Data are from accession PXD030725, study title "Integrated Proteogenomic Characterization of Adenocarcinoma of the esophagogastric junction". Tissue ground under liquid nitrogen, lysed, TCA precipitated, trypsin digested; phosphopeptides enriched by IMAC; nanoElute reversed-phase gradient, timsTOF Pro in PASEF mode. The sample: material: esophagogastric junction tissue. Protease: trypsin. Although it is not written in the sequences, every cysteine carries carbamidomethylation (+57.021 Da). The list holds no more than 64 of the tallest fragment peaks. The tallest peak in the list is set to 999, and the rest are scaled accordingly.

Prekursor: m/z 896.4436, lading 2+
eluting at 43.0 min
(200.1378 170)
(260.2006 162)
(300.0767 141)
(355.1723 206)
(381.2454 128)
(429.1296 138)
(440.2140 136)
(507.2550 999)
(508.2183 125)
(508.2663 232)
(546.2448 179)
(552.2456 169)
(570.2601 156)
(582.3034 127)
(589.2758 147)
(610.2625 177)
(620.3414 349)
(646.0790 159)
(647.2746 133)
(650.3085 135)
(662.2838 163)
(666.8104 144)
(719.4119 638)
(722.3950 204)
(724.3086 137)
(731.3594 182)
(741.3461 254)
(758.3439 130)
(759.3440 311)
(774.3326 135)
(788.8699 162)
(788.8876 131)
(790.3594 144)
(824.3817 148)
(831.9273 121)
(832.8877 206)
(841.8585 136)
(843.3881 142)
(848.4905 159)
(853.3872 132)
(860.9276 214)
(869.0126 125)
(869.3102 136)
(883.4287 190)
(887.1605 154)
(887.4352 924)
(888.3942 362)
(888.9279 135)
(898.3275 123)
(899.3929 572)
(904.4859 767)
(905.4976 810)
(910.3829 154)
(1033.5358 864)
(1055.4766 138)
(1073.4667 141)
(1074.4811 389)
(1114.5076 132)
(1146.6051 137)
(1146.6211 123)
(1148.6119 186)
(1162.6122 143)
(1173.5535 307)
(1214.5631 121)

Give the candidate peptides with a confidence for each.
* AKDDSELEGQVISCLK | very high

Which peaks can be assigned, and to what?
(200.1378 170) b2
(260.2006 162) y2
(300.0767 141) n/a
(355.1723 206) n/a
(381.2454 128) n/a
(429.1296 138) n/a
(440.2140 136) n/a
(507.2550 999) y4
(508.2183 125) n/a
(508.2663 232) y9-H2O^2+
(546.2448 179) n/a
(552.2456 169) n/a
(570.2601 156) n/a
(582.3034 127) n/a
(589.2758 147) n/a
(610.2625 177) n/a
(620.3414 349) y5
(646.0790 159) n/a
(647.2746 133) n/a
(650.3085 135) n/a
(662.2838 163) n/a
(666.8104 144) n/a
(719.4119 638) y6
(722.3950 204) n/a
(724.3086 137) n/a
(731.3594 182) a7
(741.3461 254) b7-H2O
(758.3439 130) b14-NH3^2+
(759.3440 311) b7
(774.3326 135) n/a
(788.8699 162) n/a
(788.8876 131) n/a
(790.3594 144) n/a
(824.3817 148) n/a
(831.9273 121) n/a
(832.8877 206) n/a
(841.8585 136) n/a
(843.3881 142) n/a
(848.4905 159) n/a
(853.3872 132) n/a
(860.9276 214) y15^2+
(869.0126 125) n/a
(869.3102 136) n/a
(883.4287 190) n/a
(887.1605 154) n/a
(887.4352 924) precursor-H2O^2+
(888.3942 362) b8
(888.9279 135) n/a
(898.3275 123) n/a
(899.3929 572) n/a
(904.4859 767) y8
(905.4976 810) n/a
(910.3829 154) n/a
(1033.5358 864) y9
(1055.4766 138) b10-H2O
(1073.4667 141) b10
(1074.4811 389) n/a
(1114.5076 132) n/a
(1146.6051 137) n/a
(1146.6211 123) y10
(1148.6119 186) n/a
(1162.6122 143) n/a
(1173.5535 307) n/a
(1214.5631 121) n/a

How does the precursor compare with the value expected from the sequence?
The error is +0.3 ppm relative to the theoretical m/z of 896.4433.